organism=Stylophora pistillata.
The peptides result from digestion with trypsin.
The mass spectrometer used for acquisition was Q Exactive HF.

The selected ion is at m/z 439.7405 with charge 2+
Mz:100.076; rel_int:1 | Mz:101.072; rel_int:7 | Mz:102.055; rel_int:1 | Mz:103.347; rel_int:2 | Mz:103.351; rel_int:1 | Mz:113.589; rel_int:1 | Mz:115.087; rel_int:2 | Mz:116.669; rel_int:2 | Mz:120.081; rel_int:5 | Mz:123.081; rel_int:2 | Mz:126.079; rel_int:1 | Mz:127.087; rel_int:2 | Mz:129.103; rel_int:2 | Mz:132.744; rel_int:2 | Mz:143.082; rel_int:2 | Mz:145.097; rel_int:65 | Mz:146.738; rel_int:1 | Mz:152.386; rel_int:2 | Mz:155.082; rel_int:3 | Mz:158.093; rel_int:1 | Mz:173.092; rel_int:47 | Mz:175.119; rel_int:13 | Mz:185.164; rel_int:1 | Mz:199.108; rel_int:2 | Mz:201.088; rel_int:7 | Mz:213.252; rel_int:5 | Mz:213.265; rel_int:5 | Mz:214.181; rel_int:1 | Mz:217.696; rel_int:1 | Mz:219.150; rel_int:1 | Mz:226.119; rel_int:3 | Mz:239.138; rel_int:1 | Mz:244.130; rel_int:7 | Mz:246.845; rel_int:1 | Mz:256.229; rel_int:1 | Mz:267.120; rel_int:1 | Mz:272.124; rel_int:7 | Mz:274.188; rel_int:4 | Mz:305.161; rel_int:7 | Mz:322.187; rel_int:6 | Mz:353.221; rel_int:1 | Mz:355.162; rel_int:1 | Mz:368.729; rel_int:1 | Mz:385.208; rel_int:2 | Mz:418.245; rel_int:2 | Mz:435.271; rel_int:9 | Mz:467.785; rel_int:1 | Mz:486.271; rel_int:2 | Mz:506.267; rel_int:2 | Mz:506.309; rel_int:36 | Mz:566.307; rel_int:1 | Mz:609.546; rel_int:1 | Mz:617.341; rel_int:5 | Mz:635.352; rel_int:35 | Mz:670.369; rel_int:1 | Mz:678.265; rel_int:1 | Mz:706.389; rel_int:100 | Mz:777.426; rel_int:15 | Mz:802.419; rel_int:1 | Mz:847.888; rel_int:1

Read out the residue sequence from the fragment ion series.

Precursor record: m/z 439.7405 | charge 2+ | neutral mass 877.466 Da.

The y series is read from the C-terminus and starts from water plus a proton (19.018):
y1 175.119: +156.101 = R
y2 322.187: +147.068 = F
y3 435.271: +113.084 = L/I
y4 506.309: +71.038 = A
y5 635.352: +129.043 = E
y6 706.389: +71.037 = A
y7 777.426: +71.037 = A
End of the y ladder to MH+: 101.05 = T

Stepping through the b ions from the N-terminus, beginning from a proton (1.007):
b2 173.092: +172.085 = tentatively A + T, order unknown
b3 244.130: +71.038 = A

The peptide TAAEALFR is the match, with a theoretical mass of 877.466 Da. The steps do not tell L from I, so the letters chosen there are not shown by the ladders.

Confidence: confident, 99%
What each peak is: 706.389 [y6], 145.097 [a2], 173.092 [b2], 506.309 [y4], 635.352 [y5], 777.426 [y7], 175.119 [y1], 435.271 [y3], 201.088 [internal AE], 272.124 [internal AAE], 244.130 [b3], 305.161 [y2-NH3], 322.187 [y2], 120.081 [immonium F], 617.341 [y5-H2O], 155.082 [b2-H2O], 226.119 [b3-H2O], 143.082 [internal AA], 115.087 [internal AA-CO], 418.245 [y3-NH3], 385.208 [internal AEAL], 158.093 [y1-NH3], 102.055 [immonium E], 355.162 [b4-H2O]